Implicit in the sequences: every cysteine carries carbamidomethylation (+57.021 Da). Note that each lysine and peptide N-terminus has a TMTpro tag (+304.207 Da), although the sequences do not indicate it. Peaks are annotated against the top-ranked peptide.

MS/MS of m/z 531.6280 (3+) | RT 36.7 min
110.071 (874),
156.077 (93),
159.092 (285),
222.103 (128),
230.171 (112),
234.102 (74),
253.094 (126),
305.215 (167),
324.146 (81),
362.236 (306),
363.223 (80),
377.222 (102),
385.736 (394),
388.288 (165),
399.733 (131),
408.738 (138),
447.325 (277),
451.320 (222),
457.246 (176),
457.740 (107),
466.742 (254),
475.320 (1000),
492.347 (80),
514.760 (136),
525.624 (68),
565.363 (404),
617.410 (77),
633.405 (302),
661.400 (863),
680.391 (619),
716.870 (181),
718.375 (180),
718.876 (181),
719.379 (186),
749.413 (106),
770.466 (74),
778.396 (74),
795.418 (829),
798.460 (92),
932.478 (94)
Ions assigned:
- imm(H), 110.071
- imm(W), 159.092
- internal-HN[Deamidated], 253.094
- whole tag, 305.215
- internal-WH, 324.146
- b1, 362.236
- b4 2+, 399.733
- a2, 447.325
- y1, 451.320
- b5 2+, 457.246
- y5-H2O 2+, 457.740
- y5 2+, 466.742
- b2, 475.320
- b6 2+, 514.760
- precursor-H2O 3+, 525.624
- y2, 565.363
- a3, 633.405
- b3, 661.400
- y3, 680.391
- a4, 770.466
- y4-NH3, 778.396
- y4, 795.418
- b4, 798.460
- y5, 932.478
Likeliest peptide: GIWHN[Deamidated]DNK 99%
Modifications: deamidation on N5
Calculated mass: 1591.8604 Da
Precursor mass error: +1.1 ppm
Intensity explained: 77%
Order not fixed by the main ion series: none

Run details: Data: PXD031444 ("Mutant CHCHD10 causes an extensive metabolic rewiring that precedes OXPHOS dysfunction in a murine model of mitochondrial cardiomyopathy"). This sample is of Mus musculus origin. The sample: material: heart. Proteolytic enzyme: trypsin. Acquisition details: instrument Orbitrap Fusion Lumos, fragmentation HCD.